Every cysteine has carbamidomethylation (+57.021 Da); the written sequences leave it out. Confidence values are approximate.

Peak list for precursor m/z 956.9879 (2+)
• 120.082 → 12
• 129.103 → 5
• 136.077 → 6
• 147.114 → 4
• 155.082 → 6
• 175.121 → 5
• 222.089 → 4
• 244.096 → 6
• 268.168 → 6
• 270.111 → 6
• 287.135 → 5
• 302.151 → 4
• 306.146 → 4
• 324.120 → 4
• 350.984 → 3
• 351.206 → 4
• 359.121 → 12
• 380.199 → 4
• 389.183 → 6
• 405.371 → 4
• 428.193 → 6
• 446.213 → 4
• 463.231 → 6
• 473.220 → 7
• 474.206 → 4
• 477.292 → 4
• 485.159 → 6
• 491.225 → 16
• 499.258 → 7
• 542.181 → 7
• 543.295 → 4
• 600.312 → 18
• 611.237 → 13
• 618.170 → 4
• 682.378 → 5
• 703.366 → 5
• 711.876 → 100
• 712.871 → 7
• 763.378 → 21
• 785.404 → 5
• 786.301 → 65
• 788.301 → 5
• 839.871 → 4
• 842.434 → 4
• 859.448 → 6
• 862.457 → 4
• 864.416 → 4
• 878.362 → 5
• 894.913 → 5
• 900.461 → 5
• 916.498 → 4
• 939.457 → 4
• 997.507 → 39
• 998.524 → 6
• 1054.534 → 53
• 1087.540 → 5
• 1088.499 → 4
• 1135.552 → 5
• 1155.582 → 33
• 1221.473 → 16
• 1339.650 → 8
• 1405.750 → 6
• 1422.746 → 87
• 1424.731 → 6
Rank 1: GQTGFPGLTGPPGSQGELGR
Posterior probability: 90%
Formula: C82H129N25O28
Precursor error: +9.1 ppm
Matched intensity: 56%
Order not shown by the fragments: G1-T3, P6-L8, P12-G19
Peak annotations:
175.121	y(1)
900.461	y(9)
997.507	y(10)
499.258	y(10)++
1054.534	y(11)
1155.582	y(12)
1422.746	y(15)
711.876	y(15)++
785.404	y(16)++
287.135	b(3)
491.225	b(5)
859.448	b(9)
703.366	y(15)-NH3++
270.111	b(3)-NH3
473.220	b(5)-H2O
474.206	b(5)-NH3
463.231	a(5)
155.082	int. PG
268.168	int. PGL
302.151	int. GFP
306.146	int. TGF
120.082	imm(F)

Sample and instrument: Taxon: Homo sapiens. The proteins underwent trypsin digestion. These are HCD spectra.